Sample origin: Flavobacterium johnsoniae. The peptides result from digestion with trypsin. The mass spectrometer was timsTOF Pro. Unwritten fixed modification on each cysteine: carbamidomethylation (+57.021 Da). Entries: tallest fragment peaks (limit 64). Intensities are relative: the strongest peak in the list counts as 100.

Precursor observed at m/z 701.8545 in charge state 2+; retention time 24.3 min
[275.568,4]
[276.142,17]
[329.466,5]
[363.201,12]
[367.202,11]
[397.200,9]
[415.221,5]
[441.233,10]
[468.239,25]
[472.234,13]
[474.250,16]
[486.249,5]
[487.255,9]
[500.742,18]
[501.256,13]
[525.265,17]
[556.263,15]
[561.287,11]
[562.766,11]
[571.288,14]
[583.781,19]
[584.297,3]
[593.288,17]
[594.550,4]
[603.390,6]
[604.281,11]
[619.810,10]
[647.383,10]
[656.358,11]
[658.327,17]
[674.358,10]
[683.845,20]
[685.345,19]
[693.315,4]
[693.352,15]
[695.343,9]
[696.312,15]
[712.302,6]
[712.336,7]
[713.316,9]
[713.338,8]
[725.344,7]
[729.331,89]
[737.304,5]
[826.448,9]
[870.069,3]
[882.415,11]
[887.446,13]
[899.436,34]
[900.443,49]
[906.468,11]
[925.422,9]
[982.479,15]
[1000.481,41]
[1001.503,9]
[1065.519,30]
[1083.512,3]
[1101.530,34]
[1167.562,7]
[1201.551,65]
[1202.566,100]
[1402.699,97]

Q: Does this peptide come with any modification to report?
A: The answer is no.

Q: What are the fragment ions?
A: 472.234 y4; 729.331 y6; 899.436 y8; 1000.481 y9; 500.742 y9²⁺; 1101.530 y10; 1202.566 y11; 658.327 y12²⁺; 561.287 b6; 674.358 b7; 397.200 y3-H2O; 712.302 y6-NH3; 882.415 y8-NH3; 982.479 y9-H2O; 1083.512 y10-H2O; 593.288 y11-NH3²⁺; 486.249 b5-H2O; 656.358 b7-H2O; 693.352 precursor-NH3²⁺; 1402.699 precursor

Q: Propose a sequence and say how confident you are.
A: SLTTTGIQEGHMK, probability 99%

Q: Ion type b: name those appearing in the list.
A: b6 and b7.

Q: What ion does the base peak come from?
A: The peak at m/z 1202.566 comes from y11, that is, the last 11 residues (TTTGIQEGHMK), charge 1+.

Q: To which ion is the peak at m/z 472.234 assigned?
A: m/z 472.234 is assigned as y4, that is, the last 4 residues (GHMK), charge 1+.

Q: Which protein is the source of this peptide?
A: 3-hydroxy-3-methylglutaryl coenzyme A reductase (BKM63_08085, A0A1J7CT43), residues 382 to 394 (other genes whose proteins hold it: 1).